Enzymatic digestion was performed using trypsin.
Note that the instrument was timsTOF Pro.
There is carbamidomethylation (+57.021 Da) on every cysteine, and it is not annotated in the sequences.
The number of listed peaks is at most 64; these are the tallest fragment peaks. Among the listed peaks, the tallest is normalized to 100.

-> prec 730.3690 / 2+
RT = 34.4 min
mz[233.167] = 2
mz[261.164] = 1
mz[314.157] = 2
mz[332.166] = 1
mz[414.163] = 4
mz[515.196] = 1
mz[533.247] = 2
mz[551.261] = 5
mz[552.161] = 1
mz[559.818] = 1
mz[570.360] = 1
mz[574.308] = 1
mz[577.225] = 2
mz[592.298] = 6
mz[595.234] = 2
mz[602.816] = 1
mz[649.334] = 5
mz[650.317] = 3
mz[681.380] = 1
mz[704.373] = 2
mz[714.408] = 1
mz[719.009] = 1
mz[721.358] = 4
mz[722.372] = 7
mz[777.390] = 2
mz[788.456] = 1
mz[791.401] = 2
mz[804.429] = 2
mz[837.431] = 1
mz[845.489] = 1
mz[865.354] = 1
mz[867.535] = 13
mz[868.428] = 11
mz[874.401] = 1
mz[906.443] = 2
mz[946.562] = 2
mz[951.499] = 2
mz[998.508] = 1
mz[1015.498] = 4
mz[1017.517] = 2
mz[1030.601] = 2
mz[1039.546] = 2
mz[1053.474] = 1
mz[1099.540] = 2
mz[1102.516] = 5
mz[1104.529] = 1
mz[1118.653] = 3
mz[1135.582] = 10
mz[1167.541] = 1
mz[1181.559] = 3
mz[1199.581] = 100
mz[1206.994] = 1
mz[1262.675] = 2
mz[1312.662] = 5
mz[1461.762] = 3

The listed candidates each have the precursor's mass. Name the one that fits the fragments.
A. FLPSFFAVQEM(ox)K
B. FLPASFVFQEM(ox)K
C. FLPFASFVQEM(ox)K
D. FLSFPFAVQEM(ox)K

A = FLPSFFAVQEM(ox)K.

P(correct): 0.99
Peaks accounted for: 233.17 a2 | 261.16 b2 | 533.25 y4-H2O | 574.31 b5-H2O | 649.33 internal PSFFAV | 650.32 y5 | 721.36 y6 | 804.43 y7-CH4SO | 868.43 y7 | 951.50 y8-CH4SO | 1015.50 y8 | 1102.52 y9 | 1135.58 y10-CH4SO | 1181.56 y10-H2O | 1199.58 y10 | 1312.66 y11